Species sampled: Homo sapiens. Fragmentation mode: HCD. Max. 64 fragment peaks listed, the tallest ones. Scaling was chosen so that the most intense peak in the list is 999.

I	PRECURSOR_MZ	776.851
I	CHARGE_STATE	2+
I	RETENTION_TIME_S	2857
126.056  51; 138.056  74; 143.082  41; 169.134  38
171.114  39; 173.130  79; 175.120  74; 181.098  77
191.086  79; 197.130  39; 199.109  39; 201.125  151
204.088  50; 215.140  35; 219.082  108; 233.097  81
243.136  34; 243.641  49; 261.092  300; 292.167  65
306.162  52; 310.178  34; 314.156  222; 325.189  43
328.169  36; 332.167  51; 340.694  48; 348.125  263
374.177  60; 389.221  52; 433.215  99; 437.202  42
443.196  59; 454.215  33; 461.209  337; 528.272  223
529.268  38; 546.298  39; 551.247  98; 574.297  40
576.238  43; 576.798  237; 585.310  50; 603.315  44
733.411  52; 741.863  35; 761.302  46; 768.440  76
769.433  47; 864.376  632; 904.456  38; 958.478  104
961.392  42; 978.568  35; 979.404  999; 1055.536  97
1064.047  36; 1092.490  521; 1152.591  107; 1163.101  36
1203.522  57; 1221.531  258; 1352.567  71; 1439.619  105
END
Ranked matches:
- ISMEIDSPENMMR: firm, 99%
PTMs: none; Elemental formula: C62H105N17O23S3; Calculated mass: 1551.6731 Da; Intensity explained: 70%; Backbone bonds with an ion: 10 of 12; From protein: Coiled-coil domain-containing protein 6 (CCDC6, Q16204)
Labelled peaks: 173.130 = a2, 175.120 = y1, 191.086 = int SM-CO, 201.125 = b2, 215.140 = int EI-CO, 219.082 = int SM, 233.097 = int ME-CO, 243.136 = int EI, 261.092 = int ME, 306.162 = y2, 314.156 = b3-H2O, 332.167 = b3, 348.125 = int SME, 374.177 = int MEI, 433.215 = a4, 437.202 = y3, 443.196 = b4-H2O, 461.209 = b4, 546.298 = a5, 551.247 = y4, 574.297 = b5, 864.376 = y7, 961.392 = y8-H2O, 979.404 = y8, 1092.490 = y9, 1203.522 = y10-H2O, 1221.531 = y10, 1352.567 = y11, 1439.619 = y12